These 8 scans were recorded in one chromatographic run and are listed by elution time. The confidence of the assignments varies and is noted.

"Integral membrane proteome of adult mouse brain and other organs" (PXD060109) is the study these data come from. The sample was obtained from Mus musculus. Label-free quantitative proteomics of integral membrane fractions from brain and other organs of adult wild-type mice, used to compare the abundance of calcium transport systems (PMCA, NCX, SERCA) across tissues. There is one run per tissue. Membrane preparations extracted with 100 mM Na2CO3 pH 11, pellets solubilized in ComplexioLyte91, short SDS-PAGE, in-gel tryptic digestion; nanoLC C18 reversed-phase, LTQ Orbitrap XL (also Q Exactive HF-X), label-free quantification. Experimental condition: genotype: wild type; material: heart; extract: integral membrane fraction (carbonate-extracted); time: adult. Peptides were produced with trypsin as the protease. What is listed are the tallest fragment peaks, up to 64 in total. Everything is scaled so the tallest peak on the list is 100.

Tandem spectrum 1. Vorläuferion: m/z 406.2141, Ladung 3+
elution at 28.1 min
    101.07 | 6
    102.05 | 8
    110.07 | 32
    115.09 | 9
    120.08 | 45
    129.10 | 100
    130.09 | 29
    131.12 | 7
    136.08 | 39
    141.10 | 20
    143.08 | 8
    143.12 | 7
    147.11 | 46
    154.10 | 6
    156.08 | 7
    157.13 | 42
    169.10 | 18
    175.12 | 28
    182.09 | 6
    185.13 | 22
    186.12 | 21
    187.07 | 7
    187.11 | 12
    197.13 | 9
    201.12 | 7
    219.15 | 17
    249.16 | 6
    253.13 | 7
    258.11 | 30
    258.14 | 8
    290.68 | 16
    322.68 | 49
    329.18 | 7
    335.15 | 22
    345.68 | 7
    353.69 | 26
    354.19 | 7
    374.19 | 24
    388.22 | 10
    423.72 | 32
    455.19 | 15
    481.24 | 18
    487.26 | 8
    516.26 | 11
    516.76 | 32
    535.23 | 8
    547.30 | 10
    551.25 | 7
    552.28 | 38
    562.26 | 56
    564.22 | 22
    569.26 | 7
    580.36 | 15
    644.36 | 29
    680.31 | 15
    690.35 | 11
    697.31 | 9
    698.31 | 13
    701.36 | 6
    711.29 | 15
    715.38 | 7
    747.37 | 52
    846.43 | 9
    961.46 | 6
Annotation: y5 = 562.26, y7 = 747.37, a2 = 157.13, y11²⁺ = 552.28, y8²⁺ = 423.72, y10²⁺ = 516.76, y1 = 175.12, y7²⁺ = 374.19, b2 = 185.13, y9²⁺ = 481.24, y6 = 690.35, y6²⁺ = 345.68, immonium Q = 101.07
Leading candidate: LAADVGKGS(fo)SQR - 45% or LAADVGKGSS(fo)QR - 45%

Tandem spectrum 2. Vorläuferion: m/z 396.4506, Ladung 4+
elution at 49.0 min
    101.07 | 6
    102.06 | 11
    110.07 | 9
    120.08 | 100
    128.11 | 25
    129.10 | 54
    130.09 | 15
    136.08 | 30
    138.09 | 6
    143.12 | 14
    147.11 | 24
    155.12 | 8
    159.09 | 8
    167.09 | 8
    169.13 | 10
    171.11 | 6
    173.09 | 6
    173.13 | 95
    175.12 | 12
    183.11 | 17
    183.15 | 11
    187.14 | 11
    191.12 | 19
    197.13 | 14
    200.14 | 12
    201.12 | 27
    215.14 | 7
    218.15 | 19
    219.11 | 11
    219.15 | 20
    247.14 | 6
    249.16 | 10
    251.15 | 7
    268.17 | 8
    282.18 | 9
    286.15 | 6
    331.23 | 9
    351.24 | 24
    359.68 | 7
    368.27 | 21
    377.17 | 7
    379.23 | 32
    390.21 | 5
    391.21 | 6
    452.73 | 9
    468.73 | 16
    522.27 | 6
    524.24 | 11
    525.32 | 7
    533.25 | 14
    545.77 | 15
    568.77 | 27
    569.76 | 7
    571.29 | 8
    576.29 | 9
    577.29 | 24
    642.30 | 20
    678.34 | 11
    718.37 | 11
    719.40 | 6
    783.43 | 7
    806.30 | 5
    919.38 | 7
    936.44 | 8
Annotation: immonium F = 120.08, a2 = 173.13, y1-H2O = 129.10, y10²⁺ = 568.77, b2 = 201.12, y1 = 147.11, int. VF-CO = 219.15, y11²⁺ = 642.30, int. FA-CO = 191.12, y2 = 218.15, b2-H2O = 183.11, y8²⁺ = 468.73, y1-NH3 = 130.09, y9²⁺ = 533.25, y2-H2O = 200.14, immonium E = 102.06, int. FA = 219.11, y9-H2O²⁺ = 524.24, immonium H = 110.07, y3 = 331.23, b3-H2O = 282.18, y8 = 936.44, y5 = 525.32, int. HL = 251.15, int. VF = 247.14, y6 = 719.40
Leading candidate: VTVFAEGC(cam)H(cam)GHLAK - 55% or VTVFAEGC(cam)HGH(cam)LAK - 15% or other - 30%

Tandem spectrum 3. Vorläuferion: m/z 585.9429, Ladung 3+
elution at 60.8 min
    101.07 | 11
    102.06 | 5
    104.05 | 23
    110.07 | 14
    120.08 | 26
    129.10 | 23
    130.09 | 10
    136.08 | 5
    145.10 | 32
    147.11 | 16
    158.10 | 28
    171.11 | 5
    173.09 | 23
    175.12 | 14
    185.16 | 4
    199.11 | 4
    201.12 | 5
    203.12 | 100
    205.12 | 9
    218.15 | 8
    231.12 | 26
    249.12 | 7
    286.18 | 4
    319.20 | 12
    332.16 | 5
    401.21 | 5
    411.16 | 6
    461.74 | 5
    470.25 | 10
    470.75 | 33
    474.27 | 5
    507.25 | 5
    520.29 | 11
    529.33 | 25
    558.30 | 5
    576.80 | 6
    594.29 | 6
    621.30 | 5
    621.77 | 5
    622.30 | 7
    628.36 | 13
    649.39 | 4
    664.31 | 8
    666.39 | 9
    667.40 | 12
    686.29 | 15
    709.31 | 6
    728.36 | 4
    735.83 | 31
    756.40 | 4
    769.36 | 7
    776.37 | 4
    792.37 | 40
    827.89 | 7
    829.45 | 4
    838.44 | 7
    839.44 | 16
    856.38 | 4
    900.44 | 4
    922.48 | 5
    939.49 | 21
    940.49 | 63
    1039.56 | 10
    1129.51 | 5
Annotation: y14²⁺ = 792.37, a2 = 145.10, y13²⁺ = 735.83, immonium F = 120.08, b2 = 173.09, y12²⁺ = 686.29, y1 = 175.12, y15²⁺ = 827.89, y7 = 709.31, y6 = 594.29, immonium E = 102.06, y5 = 507.25, y3-NH3 = 332.16, y11²⁺ = 621.77, y8 = 856.38, b8 = 900.44
Leading candidate: TALVERDDFS(fo)SGTSSR - 85% or other - 15%
Elemental formula: C71H114N22O30

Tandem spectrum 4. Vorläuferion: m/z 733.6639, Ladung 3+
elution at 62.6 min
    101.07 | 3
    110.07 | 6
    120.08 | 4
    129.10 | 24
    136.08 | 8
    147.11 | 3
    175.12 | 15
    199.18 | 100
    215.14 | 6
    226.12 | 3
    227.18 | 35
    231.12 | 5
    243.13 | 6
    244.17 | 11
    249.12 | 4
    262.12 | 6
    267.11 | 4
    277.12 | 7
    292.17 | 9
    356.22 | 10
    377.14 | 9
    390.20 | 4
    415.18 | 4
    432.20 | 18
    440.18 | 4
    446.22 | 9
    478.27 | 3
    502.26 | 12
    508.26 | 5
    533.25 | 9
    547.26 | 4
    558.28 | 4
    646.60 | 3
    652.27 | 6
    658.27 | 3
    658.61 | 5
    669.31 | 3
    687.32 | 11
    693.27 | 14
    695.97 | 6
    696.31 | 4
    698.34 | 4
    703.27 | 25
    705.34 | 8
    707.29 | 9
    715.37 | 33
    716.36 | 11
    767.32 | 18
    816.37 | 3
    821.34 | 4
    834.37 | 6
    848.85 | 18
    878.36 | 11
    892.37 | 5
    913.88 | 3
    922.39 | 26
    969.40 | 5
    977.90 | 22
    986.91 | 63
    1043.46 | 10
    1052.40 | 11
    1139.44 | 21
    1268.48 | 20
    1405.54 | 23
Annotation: a2 = 199.18, y15²⁺ = 986.91, b2 = 227.18, y14²⁺ = 922.39, y11²⁺ = 703.27, y11 = 1405.54, y15-H2O²⁺ = 977.90, y9 = 1139.44, y10 = 1268.48, y12²⁺ = 767.32, y13²⁺ = 848.85, y3 = 432.20, y1 = 175.12, y8 = 1052.40, y7 = 878.36, b3 = 356.22, y16²⁺ = 1043.46, int. YK = 292.17, y4 = 533.25, immonium Y = 136.08, int. EF = 277.12, immonium H = 110.07, y16³⁺ = 695.97, int. IE = 243.13, int. IE-CO = 215.14, y15³⁺ 13C = 658.61, y3-NH3 = 415.18, int. EF-CO = 249.12, y6 = 821.34, int. IEF = 390.20, int. HE = 267.11, int. EFY = 440.18, immonium F = 120.08, immonium Q = 101.07, y14-NH3²⁺ = 913.88, y15³⁺ = 658.27
Leading candidate: LIEFYKHESC(pam)GQC(cam)TPC(cam)R - 90%
Elemental formula: C93H143N27O29S3

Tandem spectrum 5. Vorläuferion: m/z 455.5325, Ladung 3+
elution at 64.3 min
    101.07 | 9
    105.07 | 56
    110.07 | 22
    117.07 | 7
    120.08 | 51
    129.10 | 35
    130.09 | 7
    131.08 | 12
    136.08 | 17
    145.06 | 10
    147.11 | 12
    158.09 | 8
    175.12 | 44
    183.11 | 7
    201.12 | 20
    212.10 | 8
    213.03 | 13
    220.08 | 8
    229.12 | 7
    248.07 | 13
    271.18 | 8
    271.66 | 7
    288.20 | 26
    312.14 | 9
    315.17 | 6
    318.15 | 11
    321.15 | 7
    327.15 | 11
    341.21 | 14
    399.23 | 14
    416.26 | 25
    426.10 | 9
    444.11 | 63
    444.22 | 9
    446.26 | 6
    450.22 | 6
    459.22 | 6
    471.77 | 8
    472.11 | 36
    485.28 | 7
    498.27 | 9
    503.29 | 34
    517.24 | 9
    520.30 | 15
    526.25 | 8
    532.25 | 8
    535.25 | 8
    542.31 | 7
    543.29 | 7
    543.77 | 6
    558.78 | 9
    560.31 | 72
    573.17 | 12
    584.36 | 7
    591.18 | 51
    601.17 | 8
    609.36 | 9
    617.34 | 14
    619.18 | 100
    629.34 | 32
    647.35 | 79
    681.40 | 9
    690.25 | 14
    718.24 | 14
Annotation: b5 = 619.18, y6 = 647.35, y5 = 560.31, a4 = 444.11, immonium F = 120.08, a5 = 591.18, y1 = 175.12, b4 = 472.11, y4 = 503.29, y6-H2O = 629.34, y2 = 288.20, y3 = 416.26, y3-NH3 = 399.23, b6 = 718.24, a6 = 690.25, b2 = 248.07, int. SG = 145.06, immonium Q = 101.07, b5-H2O = 601.17, y2-NH3 = 271.18, a2 = 220.08, y1-NH3 = 158.09, y5-NH3 = 543.29, int. SG-CO = 117.07, y4-H2O = 485.28, y5-H2O²⁺ = 271.66, y5-H2O = 542.31, y6-H2O²⁺ = 315.17
Leading candidate: SC(cam)AEFVSGSQLR + an aluminium ion in place of three protons (+23.958 Da) (site open) - 90%

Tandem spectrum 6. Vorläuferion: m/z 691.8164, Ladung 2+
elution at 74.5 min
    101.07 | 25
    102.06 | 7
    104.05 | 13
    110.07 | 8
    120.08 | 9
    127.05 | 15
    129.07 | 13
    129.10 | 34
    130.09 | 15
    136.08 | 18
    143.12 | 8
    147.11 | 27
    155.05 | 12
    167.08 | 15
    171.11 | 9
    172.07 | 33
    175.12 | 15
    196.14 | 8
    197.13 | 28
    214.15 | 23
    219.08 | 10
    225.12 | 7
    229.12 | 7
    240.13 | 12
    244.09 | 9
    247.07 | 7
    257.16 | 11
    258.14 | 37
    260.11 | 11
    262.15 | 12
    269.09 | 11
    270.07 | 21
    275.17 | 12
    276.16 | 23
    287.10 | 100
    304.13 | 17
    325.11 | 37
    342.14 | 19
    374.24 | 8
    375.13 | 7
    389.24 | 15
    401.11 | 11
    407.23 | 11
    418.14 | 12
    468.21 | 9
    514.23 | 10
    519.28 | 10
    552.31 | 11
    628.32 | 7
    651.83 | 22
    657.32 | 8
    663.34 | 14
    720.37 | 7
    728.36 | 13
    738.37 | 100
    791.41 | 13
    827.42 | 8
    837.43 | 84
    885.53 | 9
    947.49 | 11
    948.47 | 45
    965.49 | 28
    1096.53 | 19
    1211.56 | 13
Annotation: b3 = 287.10, y6 = 738.37, y7 = 837.43, y8-NH3 = 948.47, y2-H2O = 258.14, y1-H2O = 129.10, b2 = 172.07, y8 = 965.49, y1 = 147.11, immonium Q = 101.07, y2 = 276.16, b3-NH3 = 270.07, y9 = 1096.53, immonium Y = 136.08, y1-NH3 = 130.09, y3 = 389.24, y5-H2O = 663.34, y10 = 1211.56, immonium M = 104.05, b4 = 418.14, b2-NH3 = 155.05, y8-H2O = 947.49, b3-H2O = 269.09, b4-NH3 = 401.11, int. MQ = 260.11, int. DM-CO = 219.08, int. DM = 247.07, immonium E = 102.06, int. DMQ = 375.13
Leading candidate: GNDMQVGT(fo)YIEK - 90%
Elemental formula: C58H91N15O22S

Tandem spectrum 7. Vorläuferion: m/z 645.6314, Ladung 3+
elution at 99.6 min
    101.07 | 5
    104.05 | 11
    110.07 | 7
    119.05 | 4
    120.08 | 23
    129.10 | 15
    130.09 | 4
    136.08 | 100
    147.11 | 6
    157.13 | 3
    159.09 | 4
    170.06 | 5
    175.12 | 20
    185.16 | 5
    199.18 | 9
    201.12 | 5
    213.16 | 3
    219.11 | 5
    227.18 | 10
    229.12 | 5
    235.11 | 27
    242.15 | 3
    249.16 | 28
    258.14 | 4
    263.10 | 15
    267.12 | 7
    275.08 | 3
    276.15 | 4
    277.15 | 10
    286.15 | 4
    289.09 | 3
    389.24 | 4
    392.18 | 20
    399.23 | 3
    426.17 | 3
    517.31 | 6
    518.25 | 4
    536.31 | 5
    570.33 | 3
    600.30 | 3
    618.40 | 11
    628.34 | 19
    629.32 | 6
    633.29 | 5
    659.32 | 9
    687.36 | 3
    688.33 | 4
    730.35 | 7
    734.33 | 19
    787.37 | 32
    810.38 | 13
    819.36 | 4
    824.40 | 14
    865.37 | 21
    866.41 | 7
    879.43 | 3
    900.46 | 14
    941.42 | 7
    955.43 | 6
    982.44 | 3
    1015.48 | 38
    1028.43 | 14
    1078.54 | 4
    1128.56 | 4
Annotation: immonium Y = 136.08, immonium F = 120.08, y1-H2O = 129.10, y7 = 824.40, immonium M = 104.05, b2 = 227.18, a2 = 199.18, b6 = 730.35, y1 = 147.11, y8 = 955.43, immonium Q = 101.07, y4 = 536.31, y2-H2O = 258.14, y1-NH3 = 130.09, y3 = 389.24, y2 = 276.15, b5 = 570.33, int. GGC(pam) = 289.09
Leading candidate: LLSQQC(cam)SYMGGC(pam)FLEK - 70% or other - 30%

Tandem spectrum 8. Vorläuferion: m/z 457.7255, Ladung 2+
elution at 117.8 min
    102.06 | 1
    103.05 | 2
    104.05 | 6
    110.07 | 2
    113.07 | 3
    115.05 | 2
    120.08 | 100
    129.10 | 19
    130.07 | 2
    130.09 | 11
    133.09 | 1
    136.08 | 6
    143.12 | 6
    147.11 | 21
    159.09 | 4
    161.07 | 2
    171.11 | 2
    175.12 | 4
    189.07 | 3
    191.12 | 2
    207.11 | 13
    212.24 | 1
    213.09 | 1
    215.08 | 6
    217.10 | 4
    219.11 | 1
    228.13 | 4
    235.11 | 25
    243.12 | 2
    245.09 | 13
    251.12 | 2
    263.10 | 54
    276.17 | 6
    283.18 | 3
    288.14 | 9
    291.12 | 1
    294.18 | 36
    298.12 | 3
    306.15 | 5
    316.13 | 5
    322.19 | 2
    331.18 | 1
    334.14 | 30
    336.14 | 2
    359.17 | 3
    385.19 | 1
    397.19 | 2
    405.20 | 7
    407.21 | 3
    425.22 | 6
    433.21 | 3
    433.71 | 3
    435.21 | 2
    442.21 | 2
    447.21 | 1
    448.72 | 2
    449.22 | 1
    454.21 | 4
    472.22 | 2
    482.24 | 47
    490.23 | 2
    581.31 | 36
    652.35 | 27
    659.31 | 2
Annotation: immonium F = 120.08, b2 = 263.10, y4 = 482.24, y2 = 294.18, y5 = 581.31, b3 = 334.14, y6 = 652.35, a2 = 235.11, y1 = 147.11, y1-H2O = 129.10, b2-H2O = 245.09, y1-NH3 = 130.09, int. VGM = 288.14, int. AV-CO = 143.12, immonium M = 104.05, y3 = 425.22, y2-H2O = 276.17, a3 = 306.15, b3-H2O = 316.13, int. AVG = 228.13, int. GM = 189.07, b4 = 433.21, int. AVGM = 359.17, y3-H2O = 407.21, b5-H2O = 472.22, int. GMF = 336.14, int. AV = 171.11, prec-H2O²⁺ = 448.72, b5 = 490.23, int. FA-CO = 191.12, int. VGMF = 435.21, int. GM-CO = 161.07, int. FA = 219.11
Leading candidate: (fo)-SFAVGMFK - 70% or S(fo)FAVGMFK - 20%